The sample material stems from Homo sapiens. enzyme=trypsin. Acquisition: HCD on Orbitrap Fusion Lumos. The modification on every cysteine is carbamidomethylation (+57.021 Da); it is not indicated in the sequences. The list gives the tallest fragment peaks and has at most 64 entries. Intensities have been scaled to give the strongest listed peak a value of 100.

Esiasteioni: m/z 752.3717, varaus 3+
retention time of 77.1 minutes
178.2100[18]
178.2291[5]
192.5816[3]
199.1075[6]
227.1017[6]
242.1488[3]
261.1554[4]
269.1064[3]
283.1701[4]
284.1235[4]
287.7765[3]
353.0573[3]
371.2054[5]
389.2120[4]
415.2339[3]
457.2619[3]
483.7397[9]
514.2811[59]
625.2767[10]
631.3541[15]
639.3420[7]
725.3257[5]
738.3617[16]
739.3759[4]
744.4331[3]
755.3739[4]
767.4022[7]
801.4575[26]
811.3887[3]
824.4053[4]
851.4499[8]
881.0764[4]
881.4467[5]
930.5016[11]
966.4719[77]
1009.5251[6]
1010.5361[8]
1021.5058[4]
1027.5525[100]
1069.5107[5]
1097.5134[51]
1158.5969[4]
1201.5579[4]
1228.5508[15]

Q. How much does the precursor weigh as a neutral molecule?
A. That works out to 2254.093 Da: (m/z − 1.00728) × 3.

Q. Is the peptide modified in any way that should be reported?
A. Yes, the peptide bears a diglycine remnant of ubiquitin on K16.

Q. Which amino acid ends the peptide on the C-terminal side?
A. K, lysine.

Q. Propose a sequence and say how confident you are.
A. AAVMHDILDMMPEGIK(gg)QNK - near certain, 99%

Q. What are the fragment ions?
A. y8+ (1027.5525) | b9+ (966.4719) | y8++ (514.2811) | b10+ (1097.5134) | y6+ (801.4575) | b7+ (738.3617) | b11+ (1228.5508) | y4+ (631.3541) | y7+ (930.5016) | b6+ (625.2767) | b9++ (483.7397) | b8+ (851.4499) | y8-NH3+ (1010.5361) | internal PEGIK(gg)Q (767.4022) | internal PEGIK(gg) (639.3420) | internal PE (227.1017) | internal PE-CO (199.1075) | y3-H2O+ (371.2054) | a10+ (1069.5107) | y9+ (1158.5969) | y2+ (261.1554) | internal PEG (284.1235) | y3+ (389.2120) | y5+ (744.4331) | b3+ (242.1488) | internal MH (269.1064)